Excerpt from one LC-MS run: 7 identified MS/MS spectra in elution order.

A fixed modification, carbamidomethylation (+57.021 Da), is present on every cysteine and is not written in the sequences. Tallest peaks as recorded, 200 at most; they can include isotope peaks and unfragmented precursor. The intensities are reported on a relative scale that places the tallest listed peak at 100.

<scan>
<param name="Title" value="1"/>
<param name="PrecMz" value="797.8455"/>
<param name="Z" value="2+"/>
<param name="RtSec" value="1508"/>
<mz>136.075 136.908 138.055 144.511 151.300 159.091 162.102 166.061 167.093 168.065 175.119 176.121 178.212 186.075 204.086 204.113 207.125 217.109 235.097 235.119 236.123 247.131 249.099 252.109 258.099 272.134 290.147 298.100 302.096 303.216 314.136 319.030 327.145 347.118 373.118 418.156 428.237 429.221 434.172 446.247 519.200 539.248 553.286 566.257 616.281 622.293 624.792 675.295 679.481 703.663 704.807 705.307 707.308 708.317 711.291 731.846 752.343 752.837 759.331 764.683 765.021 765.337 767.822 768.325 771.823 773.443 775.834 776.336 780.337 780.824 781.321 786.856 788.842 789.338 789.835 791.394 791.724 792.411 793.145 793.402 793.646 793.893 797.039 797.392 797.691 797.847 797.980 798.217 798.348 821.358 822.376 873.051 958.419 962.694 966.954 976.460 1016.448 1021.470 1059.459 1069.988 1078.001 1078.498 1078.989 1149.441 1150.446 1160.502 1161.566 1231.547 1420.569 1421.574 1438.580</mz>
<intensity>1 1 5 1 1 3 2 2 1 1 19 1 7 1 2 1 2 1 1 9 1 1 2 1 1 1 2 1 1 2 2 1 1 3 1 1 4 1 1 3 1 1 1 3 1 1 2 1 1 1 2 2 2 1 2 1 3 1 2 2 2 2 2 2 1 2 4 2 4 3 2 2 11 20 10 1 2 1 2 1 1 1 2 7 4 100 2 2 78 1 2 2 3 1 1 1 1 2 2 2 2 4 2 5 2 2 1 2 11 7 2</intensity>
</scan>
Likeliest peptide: WCATTHNYDRDR, 99%
Bonds covered: 7 of 11
Fragment matches: 136.08 is immonium Y | 159.09 is immonium W | 175.12 is y1 | 176.12 is y1 13C | 252.11 is HN internal | 272.13 is y2-H2O | 290.15 is y2 | 347.12 is b2 | 418.16 is b3 | 428.24 is y3-H2O | 429.22 is y3-NH3 | 434.17 is CATT internal | 446.25 is y3 | 519.20 is b4 | 616.28 is y10-NH3^2+ | 624.79 is y10^2+ | 704.81 is y11^2+ | 705.31 is y11^2+ 13C | 707.31 is y5-NH3 | 708.32 is y5-NH3 13C | 788.84 is parent-H2O^2+ | 789.34 is parent-NH3^2+ | 789.84 is parent-NH3^2+ 13C | 797.85 is parent^2+ | 798.35 is parent^2+ 13C | 821.36 is y6-NH3 | 958.42 is y7-NH3 | 1059.46 is y8-NH3 | 1149.44 is b9 | 1150.45 is b9 13C | 1160.50 is y9-NH3 | 1231.55 is y10-NH3 | 1420.57 is b11 | 1421.57 is b11 13C

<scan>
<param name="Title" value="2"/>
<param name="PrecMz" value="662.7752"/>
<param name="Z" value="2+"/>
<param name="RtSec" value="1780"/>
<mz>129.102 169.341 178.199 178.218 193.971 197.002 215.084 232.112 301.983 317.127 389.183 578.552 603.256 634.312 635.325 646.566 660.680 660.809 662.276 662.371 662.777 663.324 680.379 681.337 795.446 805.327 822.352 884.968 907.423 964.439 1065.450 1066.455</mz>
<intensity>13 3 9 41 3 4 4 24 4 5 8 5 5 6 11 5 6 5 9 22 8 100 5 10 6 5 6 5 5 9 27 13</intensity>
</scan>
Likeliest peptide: CVGWNGQCSEK, 90%
Bonds covered: 3 of 10
Fragment matches: 129.10 is y1-H2O | 232.11 is a2 | 317.13 is b3 | 662.78 is parent^2+ | 805.33 is y7-NH3 | 822.35 is y7 | 1065.45 is y9 | 1066.46 is y9 13C

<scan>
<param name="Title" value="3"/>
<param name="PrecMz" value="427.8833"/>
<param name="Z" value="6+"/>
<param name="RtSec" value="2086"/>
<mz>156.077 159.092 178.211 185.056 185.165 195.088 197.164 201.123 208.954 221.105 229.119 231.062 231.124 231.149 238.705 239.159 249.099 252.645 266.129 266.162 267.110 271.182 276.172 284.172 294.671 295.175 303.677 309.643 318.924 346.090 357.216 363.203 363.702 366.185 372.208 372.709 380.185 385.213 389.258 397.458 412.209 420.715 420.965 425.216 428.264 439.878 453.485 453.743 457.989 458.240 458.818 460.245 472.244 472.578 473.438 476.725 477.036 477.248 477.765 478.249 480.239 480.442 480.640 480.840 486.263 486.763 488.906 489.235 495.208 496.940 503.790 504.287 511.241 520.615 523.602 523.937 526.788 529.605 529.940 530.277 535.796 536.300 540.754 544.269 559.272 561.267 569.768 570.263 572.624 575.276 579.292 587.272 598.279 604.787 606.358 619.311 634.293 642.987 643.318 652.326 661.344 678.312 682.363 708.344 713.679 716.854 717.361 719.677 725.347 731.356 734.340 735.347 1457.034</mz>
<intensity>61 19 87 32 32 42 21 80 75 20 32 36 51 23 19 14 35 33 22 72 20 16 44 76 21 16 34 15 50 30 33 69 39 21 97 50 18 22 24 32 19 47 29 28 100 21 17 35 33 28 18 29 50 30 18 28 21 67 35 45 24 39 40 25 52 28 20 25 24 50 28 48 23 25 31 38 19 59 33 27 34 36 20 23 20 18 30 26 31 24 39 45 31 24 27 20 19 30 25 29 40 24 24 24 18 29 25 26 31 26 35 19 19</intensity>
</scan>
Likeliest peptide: FKLDDDLEHQGGHVLDHGHKHK, 99%
Bonds covered: 14 of 21
Species: Macaca mulatta
Fragment matches: 252.65 is b4^2+ | 266.16 is y2-H2O | 276.17 is b2 | 284.17 is y2 | 303.68 is y5^2+ | 346.09 is DDD internal | 357.22 is KLD internal | 372.21 is y6^2+ | 372.71 is y6^2+ 13C | 389.26 is b3 | 420.72 is y7-H2O^2+ | 460.25 is HGHK internal | 472.24 is KLDD internal | 486.26 is y8^2+ | 486.76 is y8^2+ 13C | 504.29 is b4 | 526.79 is y9-H2O^2+ | 529.61 is y14^3+ | 529.94 is y14^3+ 13C | 530.28 is y14^3+ 13C2 | 535.80 is y9^2+ | 536.30 is y9^2+ 13C | 572.62 is y15^3+ | 606.36 is y5 | 619.31 is b5 | 661.34 is y12^2+ | 678.31 is b12^2+ | 716.85 is y13-NH3^2+ | 717.36 is y13-NH3^2+ 13C | 725.35 is y19^3+ | 734.34 is b6 | 735.35 is b6 13C

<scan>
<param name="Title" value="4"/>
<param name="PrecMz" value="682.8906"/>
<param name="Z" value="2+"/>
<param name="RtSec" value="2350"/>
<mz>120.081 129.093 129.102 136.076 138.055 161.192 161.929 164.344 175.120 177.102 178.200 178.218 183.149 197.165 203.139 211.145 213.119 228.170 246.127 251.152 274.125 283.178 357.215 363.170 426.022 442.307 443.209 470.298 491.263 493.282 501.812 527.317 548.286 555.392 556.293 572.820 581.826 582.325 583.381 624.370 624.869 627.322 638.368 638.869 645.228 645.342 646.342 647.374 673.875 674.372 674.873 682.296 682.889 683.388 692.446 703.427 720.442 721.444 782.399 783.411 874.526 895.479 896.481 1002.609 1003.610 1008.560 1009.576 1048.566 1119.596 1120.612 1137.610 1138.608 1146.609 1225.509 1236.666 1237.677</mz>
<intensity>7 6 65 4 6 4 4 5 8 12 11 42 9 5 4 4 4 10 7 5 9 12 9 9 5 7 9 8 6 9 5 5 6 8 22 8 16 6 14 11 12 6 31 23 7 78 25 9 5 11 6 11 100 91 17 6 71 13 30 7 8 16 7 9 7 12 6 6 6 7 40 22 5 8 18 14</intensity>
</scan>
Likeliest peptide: KVEILHPGKCLA, 99%
Bonds covered: 11 of 11
Fragment matches: 203.14 is y2 | 211.15 is b2-NH3 | 228.17 is b2 | 246.13 is CL-CO internal | 251.15 is LH internal | 274.13 is CL internal | 283.18 is PGK internal | 357.22 is b3 | 363.17 is y3 | 443.21 is PGKC internal | 470.30 is b4 | 491.26 is y4 | 501.81 is b9^2+ | 548.29 is y5 | 556.29 is PGKCL internal | 572.82 is b10-H2O^2+ | 581.83 is b10^2+ | 582.33 is b10^2+ 13C | 583.38 is b5 | 638.37 is b11^2+ | 638.87 is b11^2+ 13C | 645.34 is y6 | 646.34 is y6 13C | 673.88 is parent-H2O^2+ | 674.37 is parent-NH3^2+ | 674.87 is parent-NH3^2+ 13C | 682.89 is parent^2+ | 683.39 is parent^2+ 13C | 692.45 is a6 | 720.44 is b6 | 721.44 is b6 13C | 782.40 is y7 | 874.53 is b8 | 895.48 is y8 | 896.48 is y8 13C | 1002.61 is b9 | 1003.61 is b9 13C | 1008.56 is y9 | 1119.60 is y10-H2O | 1137.61 is y10 | 1138.61 is y10 13C | 1236.67 is y11 | 1237.68 is y11 13C

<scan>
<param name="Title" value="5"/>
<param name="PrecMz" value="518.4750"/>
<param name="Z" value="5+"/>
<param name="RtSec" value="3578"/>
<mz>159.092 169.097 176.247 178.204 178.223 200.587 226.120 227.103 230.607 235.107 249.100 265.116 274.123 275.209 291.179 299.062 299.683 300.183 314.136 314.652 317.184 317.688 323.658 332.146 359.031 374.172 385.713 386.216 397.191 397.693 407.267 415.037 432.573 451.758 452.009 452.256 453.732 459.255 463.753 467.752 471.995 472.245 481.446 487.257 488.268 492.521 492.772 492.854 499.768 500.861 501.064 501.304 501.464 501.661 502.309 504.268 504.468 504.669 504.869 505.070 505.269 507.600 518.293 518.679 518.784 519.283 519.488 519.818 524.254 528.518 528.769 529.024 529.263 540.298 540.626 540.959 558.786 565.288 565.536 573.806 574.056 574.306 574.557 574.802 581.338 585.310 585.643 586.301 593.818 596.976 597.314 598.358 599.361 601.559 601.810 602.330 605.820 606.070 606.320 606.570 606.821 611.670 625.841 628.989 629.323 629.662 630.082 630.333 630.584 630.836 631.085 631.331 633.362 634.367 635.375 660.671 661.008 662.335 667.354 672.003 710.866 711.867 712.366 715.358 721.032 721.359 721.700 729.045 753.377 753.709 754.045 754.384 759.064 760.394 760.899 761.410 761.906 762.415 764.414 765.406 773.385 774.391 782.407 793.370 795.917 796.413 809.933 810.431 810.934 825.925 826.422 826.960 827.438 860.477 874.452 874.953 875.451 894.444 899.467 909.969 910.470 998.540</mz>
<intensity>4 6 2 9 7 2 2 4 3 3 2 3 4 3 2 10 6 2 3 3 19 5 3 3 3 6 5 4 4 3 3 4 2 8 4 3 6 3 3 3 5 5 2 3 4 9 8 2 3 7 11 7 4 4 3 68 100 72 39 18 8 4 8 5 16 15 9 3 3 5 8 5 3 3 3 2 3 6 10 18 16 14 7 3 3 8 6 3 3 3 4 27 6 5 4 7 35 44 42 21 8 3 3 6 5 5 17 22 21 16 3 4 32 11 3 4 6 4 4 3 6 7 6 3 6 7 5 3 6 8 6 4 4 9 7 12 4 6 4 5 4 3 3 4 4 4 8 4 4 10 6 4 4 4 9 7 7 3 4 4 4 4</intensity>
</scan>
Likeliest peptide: APQGRVPEARPNSMVVEHPEFLK, 90%
Bonds covered: 10 of 22
Species: Macaca mulatta
Fragment matches: 169.10 is b2 | 317.18 is y5^2+ | 317.69 is y5^2+ 13C | 385.71 is y6^2+ | 386.22 is y6^2+ 13C | 407.27 is y3 | 499.77 is y8^2+ | 504.27 is y22^5+ | 504.47 is y22^5+ 13C | 504.67 is y22^5+ 13C2 | 504.87 is y22^5+ 13C3 | 540.30 is y9-H2O^2+ | 585.31 is y15^3+ | 585.64 is y15^3+ 13C | 605.82 is y10-H2O^2+ | 606.32 is y10-NH3^2+ | 606.82 is y10-NH3^2+ 13C | 633.36 is y5 | 634.37 is y5 13C | 635.38 is y5 13C2 | 660.67 is y17^3+ | 661.01 is y17^3+ 13C | 715.36 is y12^2+ | 795.92 is b15^2+ | 796.41 is b15^2+ 13C | 899.47 is y7 | 909.97 is b17^2+ | 910.47 is b17^2+ 13C | 998.54 is y8

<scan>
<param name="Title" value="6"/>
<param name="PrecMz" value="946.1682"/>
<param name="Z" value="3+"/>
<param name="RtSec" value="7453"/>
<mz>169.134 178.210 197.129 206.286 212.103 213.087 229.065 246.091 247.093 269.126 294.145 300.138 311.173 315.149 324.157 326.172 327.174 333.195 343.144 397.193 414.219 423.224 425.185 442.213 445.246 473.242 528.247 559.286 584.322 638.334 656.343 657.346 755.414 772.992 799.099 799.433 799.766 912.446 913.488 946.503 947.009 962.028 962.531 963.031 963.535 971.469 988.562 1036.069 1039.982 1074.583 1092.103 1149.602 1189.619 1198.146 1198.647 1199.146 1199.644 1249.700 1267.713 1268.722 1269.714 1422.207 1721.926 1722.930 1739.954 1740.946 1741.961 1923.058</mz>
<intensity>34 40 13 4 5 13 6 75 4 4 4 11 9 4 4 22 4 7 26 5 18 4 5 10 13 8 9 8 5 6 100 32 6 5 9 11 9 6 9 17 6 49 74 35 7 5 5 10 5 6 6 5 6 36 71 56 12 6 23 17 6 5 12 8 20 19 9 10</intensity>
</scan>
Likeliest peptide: MNPVPDLFPPNFKSQLQKVPPEWK, 90%
Bonds covered: 11 of 23
Fragment matches: 169.13 is PV-CO internal | 197.13 is PV internal | 212.10 is NP internal | 213.09 is PD internal | 229.07 is b2-NH3 | 246.09 is b2 | 247.09 is b2 13C | 311.17 is NPV internal | 315.15 is a3 | 324.16 is PPE internal | 326.17 is PDL internal | 327.17 is PDL internal 13C | 333.20 is y2 | 343.14 is b3 | 414.22 is a4 | 423.22 is VPPE internal | 425.19 is b4-NH3 | 442.21 is b4 | 473.24 is PDLF internal | 559.29 is y4 | 584.32 is PPNFK internal | 638.33 is y5-H2O | 656.34 is y5 | 657.35 is y5 13C | 755.41 is y6 | 913.49 is y15^2+ | 962.03 is y16^2+ | 962.53 is y16^2+ 13C | 963.03 is y16^2+ 13C2 | 963.54 is y16^2+ 13C3 | 1092.10 is y18^2+ | 1149.60 is y19^2+ | 1189.62 is y20-NH3^2+ | 1198.15 is y20^2+ | 1198.65 is y20^2+ 13C | 1199.15 is y20^2+ 13C2 | 1199.64 is y20^2+ 13C3 | 1923.06 is y16

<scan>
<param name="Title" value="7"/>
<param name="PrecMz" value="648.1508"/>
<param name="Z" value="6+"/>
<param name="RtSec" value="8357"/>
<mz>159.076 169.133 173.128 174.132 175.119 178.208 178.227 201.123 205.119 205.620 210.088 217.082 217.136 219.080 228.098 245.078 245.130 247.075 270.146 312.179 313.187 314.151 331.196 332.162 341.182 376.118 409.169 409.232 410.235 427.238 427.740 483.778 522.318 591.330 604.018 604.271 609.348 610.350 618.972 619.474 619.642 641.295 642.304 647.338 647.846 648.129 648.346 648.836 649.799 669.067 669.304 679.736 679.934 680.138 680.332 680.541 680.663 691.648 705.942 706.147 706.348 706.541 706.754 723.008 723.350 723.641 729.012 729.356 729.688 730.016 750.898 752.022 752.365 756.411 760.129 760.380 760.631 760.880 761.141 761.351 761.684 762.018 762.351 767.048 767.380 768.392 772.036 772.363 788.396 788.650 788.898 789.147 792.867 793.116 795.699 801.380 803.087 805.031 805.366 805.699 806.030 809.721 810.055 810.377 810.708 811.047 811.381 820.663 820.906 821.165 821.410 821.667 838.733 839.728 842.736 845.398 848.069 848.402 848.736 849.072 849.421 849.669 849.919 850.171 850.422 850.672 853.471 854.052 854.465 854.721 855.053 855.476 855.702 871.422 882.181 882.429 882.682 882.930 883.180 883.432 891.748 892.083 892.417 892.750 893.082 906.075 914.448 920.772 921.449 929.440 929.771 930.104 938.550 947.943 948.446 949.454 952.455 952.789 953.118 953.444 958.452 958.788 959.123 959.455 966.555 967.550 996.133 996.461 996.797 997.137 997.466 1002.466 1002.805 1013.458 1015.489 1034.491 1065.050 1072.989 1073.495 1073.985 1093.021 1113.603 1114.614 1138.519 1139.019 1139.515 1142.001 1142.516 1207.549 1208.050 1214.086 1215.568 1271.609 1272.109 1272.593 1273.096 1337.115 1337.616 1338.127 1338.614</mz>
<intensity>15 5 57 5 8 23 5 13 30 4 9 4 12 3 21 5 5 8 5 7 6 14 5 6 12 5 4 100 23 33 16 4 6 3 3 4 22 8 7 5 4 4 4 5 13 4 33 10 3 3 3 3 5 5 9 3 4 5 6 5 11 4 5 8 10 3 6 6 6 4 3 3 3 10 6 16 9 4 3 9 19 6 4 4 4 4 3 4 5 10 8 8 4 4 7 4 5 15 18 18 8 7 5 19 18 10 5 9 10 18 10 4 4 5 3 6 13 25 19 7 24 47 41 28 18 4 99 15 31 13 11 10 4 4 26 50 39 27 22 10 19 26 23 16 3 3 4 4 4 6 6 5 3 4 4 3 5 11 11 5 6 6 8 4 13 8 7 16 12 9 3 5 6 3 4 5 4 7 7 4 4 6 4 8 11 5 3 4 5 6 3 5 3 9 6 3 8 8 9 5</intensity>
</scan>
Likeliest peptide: ASSIMDELFQDRFFAREPQDSYHFLPFSLPHR, 90%
Bonds covered: 12 of 31
Species: Macaca mulatta
Fragment matches: 159.08 is b2 | 175.12 is y1 | 205.12 is y3^2+ | 205.62 is y3^2+ 13C | 228.10 is b3-H2O | 312.18 is y2 | 332.16 is SIM internal | 341.18 is b4-H2O | 376.12 is MDE internal | 409.23 is y3 | 410.24 is y3 13C | 427.24 is y7^2+ | 427.74 is y7^2+ 13C | 483.78 is y8^2+ | 522.32 is y4 | 591.33 is y5-H2O | 609.35 is y5 | 610.35 is y5 13C | 750.90 is y12^2+ | 756.41 is y6 | 853.47 is y7 | 921.45 is y22^3+ | 966.56 is y8 | 967.55 is y8 13C | 1271.61 is y31^3+

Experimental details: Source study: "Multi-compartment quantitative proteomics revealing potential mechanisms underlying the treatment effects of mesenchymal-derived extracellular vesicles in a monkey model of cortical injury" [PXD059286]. The sample under study is from Macaca mulatta. Sample conditions: material: depleted plasma; health: cortical injury of primary motor cortex; time: 14 days after injury (before second infusion). Digestion enzyme: trypsin. Acquisition details: instrument Orbitrap Fusion Lumos, fragmentation HCD.